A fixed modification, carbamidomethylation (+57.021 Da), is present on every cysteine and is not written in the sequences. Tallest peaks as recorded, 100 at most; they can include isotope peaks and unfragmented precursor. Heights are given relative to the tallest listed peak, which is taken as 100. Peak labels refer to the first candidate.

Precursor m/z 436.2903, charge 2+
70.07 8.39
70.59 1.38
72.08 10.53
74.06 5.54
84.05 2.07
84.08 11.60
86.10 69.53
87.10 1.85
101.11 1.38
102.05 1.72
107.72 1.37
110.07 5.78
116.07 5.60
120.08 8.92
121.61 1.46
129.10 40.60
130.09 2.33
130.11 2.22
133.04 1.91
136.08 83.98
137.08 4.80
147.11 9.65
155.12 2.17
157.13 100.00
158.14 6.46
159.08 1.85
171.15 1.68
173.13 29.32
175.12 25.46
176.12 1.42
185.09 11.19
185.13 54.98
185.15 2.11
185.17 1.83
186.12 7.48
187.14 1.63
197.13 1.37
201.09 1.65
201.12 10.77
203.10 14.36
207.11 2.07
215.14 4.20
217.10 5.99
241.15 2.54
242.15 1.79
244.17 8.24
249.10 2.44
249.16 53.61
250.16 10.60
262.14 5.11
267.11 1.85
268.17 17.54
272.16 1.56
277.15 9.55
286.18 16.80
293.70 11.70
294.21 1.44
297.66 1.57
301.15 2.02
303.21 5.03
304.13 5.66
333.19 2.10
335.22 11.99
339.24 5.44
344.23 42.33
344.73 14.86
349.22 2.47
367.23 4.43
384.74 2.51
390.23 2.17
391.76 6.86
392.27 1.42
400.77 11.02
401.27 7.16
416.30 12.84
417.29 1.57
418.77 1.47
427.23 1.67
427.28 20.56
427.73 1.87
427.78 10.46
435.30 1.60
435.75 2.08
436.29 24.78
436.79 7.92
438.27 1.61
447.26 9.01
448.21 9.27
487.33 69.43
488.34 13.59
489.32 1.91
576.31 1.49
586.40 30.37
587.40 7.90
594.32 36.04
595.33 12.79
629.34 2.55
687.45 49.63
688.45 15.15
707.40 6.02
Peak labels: 157.13 = a(2); 86.10 = imm(L/I); 487.33 = y(4); 185.13 = b(2); 687.45 = y(6); 344.23 = y(6)(2+); 586.40 = y(5); 173.13 = int(TV-28); 175.12 = y(1); 436.29 = prec(2+); 427.28 = prec-18(2+); 268.17 = b(3)-18; 286.18 = b(3); 688.45 = y(6)+i; 344.73 = y(6)(2+)+i; 488.34 = y(4)+i; 416.30 = y(3); 335.22 = y(6)-18(2+); 293.70 = y(5)(2+); 84.08 = imm(K-17); 400.77 = y(7)(2+); 201.12 = int(TV); 72.08 = imm(V); 427.78 = prec-18(2+)+i; 244.17 = y(4)(2+); 587.40 = y(5)+i; 401.27 = y(7)(2+)+i; 391.76 = y(7)-18(2+); 158.14 = a(2)+i; 74.06 = imm(T); 303.21 = y(2); 367.23 = b(4)-18; 215.14 = int(LT); 87.10 = imm(L/I)+i; 187.14 = int(LT-28); 438.27 = b(5)-18; 272.16 = int(TVA); 294.21 = y(5)(2+)+i; 176.12 = y(1)+i; 392.27 = y(7)-18(2+)+i; 101.11 = imm(K); 197.13 = int(LT-18)
Putative peptide: ALTVAIKR
Posterior probability: 0.99
Also possible: n/a
Modified residues: none
Chemical formula: C39H74N12O10
Monoisotopic mass: 870.5651 Da
Precursor error: +1.1 ppm
Intensity explained: 63%
Backbone bonds with an ion: 7 of 7
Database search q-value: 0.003
Stretches of unproven order: none

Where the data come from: Proteins were proteolysed with trypsin.